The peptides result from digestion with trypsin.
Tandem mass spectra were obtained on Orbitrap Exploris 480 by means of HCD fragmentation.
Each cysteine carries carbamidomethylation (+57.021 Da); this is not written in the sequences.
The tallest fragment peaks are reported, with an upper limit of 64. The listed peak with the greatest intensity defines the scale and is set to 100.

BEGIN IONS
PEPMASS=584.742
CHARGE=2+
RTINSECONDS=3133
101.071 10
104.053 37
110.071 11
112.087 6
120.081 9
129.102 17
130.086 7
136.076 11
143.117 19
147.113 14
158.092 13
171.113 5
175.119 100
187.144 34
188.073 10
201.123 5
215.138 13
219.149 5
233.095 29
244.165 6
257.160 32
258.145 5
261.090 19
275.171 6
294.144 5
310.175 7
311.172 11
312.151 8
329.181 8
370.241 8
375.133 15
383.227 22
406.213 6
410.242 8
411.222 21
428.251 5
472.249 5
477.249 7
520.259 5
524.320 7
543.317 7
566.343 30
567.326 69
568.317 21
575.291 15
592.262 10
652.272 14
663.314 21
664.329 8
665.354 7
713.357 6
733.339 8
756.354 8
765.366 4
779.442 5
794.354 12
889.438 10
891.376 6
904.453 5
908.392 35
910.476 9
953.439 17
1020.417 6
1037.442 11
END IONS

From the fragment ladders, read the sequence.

For the precursor at m/z 584.742 in charge state 2+, the neutral mass is 1167.469 Da.

With water plus a proton (19.018) as the starting point, the y ladder from the C-terminus reads:
y1 147.113: +128.095 = K
y2 275.171: +128.058 = Q
y3 406.213: +131.042 = M
y4 477.249: +71.036 = A
y 663.314: +186.065 = a gap consistent with W, or A + D, or E + G
y 794.354: +131.040 = M
y 908.392: +114.038 = N
y 1037.442: +129.050 = E
How far from the last y ion to MH+? 131.03 = M

The b-ion series, read from the N-terminus, with a start of 1.007 (one proton):
b2 261.090: +260.083 = a gap consistent with E + M
b3 375.133: +114.043 = N

Together the steps give MENM[186.065 Da]AMQK, with each open stretch written as its mass.

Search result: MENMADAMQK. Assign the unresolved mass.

The gap of 186.065 is AD, calculated 186.064.
Peptide mass: 1167.472 Da (calculated).

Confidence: 0.99
Assigned peaks: 104.05: imm M, 908.39: y8, 257.16: y2-H2O, 233.10: a2, 663.31: y6, 261.09: b2, 129.10: y1-H2O, 375.13: b3, 147.11: y1, 794.35: y7, 1037.44: y9, 101.07: imm Q, 477.25: y4, 130.09: y1-NH3, 275.17: y2, 406.21: y3, 891.38: y8-NH3, 1020.42: y9-NH3, 258.15: y2-NH3